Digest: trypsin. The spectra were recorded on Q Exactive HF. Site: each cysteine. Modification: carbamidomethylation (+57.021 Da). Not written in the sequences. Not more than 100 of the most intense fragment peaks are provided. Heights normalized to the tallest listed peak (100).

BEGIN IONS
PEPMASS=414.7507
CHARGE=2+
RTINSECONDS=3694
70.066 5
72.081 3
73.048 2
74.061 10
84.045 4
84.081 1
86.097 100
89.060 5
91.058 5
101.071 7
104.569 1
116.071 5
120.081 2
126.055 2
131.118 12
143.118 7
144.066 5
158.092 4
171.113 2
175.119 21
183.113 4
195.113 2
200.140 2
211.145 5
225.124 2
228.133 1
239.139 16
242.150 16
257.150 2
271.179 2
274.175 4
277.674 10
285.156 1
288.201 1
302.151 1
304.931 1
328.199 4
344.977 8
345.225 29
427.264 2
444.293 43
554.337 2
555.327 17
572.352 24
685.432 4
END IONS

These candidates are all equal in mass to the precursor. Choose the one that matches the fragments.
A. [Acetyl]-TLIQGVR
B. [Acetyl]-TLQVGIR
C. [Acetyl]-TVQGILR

Option B. In terms of matched b and y ions, the counts are 5 for A, 8 for B and 4 for C.

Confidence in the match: secure
Peak labels: 86.097 is Imm-L/I; 444.293 is y4+; 345.225 is y3+; 572.352 is y5+; 175.119 is y1+; 555.327 is y5-NH3+; 239.139 is b2-H2O+; 242.150 is int. LQ; 74.061 is Imm-T; 101.071 is Imm-Q; 143.118 is int. GI-CO; 144.066 is b1+; 116.071 is a1+; 158.092 is y1-NH3+; 685.432 is y6+; 84.045 is Imm-Q-NH3; 328.199 is y3-NH3+; 72.081 is Imm-V; 427.264 is y4-NH3+; 171.113 is int. GI; 271.179 is y2-NH3+; 200.140 is int. QV-CO; 257.150 is b2+; 288.201 is y2+; 228.133 is int. QV; 285.156 is int. QVG